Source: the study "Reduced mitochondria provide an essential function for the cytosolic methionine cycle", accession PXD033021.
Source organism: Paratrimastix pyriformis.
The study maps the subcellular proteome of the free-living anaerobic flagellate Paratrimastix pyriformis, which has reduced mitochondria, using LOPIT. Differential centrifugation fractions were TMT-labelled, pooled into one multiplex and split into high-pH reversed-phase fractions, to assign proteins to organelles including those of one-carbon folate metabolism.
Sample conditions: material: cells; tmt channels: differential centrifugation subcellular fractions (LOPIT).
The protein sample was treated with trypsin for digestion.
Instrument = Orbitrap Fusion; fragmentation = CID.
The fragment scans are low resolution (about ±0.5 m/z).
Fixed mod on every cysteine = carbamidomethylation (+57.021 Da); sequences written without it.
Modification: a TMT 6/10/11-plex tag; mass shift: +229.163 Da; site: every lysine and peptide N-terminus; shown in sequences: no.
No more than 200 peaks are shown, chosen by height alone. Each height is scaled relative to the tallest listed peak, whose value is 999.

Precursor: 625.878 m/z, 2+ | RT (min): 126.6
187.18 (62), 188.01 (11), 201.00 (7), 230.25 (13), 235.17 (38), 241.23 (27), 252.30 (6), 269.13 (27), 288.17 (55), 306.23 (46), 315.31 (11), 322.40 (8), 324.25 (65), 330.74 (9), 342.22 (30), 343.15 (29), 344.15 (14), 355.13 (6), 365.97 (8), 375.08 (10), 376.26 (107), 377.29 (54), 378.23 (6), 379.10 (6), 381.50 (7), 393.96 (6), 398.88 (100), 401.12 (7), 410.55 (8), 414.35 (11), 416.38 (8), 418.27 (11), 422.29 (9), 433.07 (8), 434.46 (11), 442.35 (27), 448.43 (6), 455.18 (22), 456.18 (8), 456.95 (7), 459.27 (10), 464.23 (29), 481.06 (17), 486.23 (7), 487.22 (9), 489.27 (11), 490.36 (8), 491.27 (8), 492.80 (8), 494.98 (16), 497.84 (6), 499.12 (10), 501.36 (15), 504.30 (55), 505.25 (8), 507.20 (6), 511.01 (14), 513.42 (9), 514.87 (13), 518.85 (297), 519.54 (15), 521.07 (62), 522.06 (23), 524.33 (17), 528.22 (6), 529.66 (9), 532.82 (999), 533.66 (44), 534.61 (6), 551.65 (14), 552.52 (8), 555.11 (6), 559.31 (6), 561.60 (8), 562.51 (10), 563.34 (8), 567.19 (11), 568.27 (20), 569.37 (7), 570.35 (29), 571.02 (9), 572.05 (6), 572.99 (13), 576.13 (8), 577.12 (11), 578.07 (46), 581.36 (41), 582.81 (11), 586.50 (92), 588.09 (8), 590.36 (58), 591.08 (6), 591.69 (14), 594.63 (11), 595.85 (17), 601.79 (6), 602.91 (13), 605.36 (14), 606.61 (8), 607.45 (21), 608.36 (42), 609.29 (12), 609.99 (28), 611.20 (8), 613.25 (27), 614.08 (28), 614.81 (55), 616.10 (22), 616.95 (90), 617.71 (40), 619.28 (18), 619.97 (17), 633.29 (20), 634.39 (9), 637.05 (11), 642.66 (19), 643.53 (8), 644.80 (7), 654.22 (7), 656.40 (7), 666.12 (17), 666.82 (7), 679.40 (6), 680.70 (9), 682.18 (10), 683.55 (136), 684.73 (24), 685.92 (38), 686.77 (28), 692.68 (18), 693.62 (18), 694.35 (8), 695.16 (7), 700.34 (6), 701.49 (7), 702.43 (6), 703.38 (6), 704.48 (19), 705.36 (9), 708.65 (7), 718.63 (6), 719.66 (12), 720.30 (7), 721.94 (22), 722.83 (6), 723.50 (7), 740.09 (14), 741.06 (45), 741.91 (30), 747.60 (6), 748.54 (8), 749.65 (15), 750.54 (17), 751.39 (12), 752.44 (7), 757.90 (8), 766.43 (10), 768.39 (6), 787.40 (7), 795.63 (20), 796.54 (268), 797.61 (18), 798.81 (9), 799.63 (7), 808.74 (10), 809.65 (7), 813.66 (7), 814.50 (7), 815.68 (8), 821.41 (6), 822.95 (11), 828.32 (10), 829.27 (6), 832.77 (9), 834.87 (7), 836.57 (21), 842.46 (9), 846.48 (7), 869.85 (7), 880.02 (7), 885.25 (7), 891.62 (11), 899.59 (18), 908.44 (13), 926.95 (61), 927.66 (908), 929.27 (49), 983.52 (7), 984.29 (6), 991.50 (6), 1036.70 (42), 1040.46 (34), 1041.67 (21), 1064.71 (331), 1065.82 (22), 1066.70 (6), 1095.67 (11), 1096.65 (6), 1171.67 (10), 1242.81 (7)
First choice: LVQLLMHPA
Estimated confidence: high, 99%
Modifications: only the fixed ones | From protein: Importin subunit alpha (PAPYR_148, A0ABQ8UV00) | Location: 291-299 | Precursor neutral mass: 1249.741 Da | Cleavage: one end was not made by the enzyme
Identified fragments: y2 at 187.18 | y3 at 324.25 | y4 at 455.18 | b2 at 442.35 | b3 at 570.35 | b4 at 683.55 | b5 at 796.54 | b6 at 927.66 | b7 at 1064.71 | b7(2+) at 532.82 | y3-18 at 306.23 | a7 at 1036.70 | precursor-18(2+) at 616.95 | y4+i at 456.18 | b4+i at 684.73 | b5+i at 797.61 | b7+i at 1065.82